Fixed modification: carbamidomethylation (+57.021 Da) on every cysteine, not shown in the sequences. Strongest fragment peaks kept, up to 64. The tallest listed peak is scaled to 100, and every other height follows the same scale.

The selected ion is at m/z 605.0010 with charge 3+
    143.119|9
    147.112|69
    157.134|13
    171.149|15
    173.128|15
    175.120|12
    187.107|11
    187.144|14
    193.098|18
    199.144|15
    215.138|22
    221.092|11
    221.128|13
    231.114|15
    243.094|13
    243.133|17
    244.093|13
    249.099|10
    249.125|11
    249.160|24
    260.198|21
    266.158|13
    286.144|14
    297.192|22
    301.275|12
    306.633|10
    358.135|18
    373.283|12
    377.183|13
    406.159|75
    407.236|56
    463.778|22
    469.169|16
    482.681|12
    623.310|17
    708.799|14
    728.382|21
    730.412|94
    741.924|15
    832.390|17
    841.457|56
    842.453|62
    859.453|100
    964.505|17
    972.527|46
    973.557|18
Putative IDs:
- HKIEIGYLENDQLLK (almost certain, 99%)
Backbone bonds with an ion: 7 of 14; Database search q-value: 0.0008; Source protein: ATP-dependent RNA helicase (rhlB, Q6MHS8); Organism: Bdellovibrio bacteriovorus
Peaks accounted for:
ion	m/z
y1	147.112
y2	260.198
y3	373.283
y3^2	187.144
y6	730.412
y7	859.453
y8	972.527
b2	266.158
b7	841.457
NDQ internal	358.135

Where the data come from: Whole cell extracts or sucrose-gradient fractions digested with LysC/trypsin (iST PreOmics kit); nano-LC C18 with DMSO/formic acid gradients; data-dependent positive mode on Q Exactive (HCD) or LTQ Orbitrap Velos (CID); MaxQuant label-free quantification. Experimental condition: organism: Bdellovibrio bacteriovorus; material: cells; extract: whole cell extract; method: Q Exactive, HCD, 120 min gradient. Cleaved with trypsin. Fragmentation was done with HCD.